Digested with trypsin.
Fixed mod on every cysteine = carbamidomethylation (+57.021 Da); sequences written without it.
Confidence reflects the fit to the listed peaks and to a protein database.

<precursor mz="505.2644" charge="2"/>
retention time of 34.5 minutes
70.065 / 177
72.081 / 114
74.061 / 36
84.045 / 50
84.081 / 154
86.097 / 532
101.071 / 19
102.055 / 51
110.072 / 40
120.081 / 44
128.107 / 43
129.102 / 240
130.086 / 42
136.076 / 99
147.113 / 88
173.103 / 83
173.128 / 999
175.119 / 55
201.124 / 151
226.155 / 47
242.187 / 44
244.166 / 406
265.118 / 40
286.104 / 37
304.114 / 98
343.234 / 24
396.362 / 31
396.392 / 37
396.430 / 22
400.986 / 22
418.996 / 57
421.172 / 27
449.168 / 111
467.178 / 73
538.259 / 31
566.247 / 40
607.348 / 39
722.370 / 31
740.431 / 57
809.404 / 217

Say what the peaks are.
  70.07 immonium P
  72.08 immonium V
  74.06 immonium T
  84.08 immonium K-NH3
  86.10 immonium L/I
  129.10 y1-H2O
  130.09 y1-NH3
  136.08 immonium Y
  147.11 y1
  173.13 a2
  201.12 b2
  226.16 y2-H2O
  244.17 y2
  265.12 internal-TY
  286.10 internal-SDT-H2O
  304.11 internal-SDT
  343.23 y3
  467.18 internal-SDTY
  607.35 y5
  722.37 y6
  809.40 y7

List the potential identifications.
SLSDTYVPK
How sure: 99%
Runners-up: none

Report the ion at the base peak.
The peak at m/z 173.128 is assigned to a2, which represents the first 2 residues (SL), charge 1+, minus CO.

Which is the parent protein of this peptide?
Protein phosphatase 1 binding protein, putative (A0A3Q0KQ98), residues 489 to 497.

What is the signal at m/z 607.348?
m/z 607.348 = y5; the last 5 residues (TYVPK), charge 1+.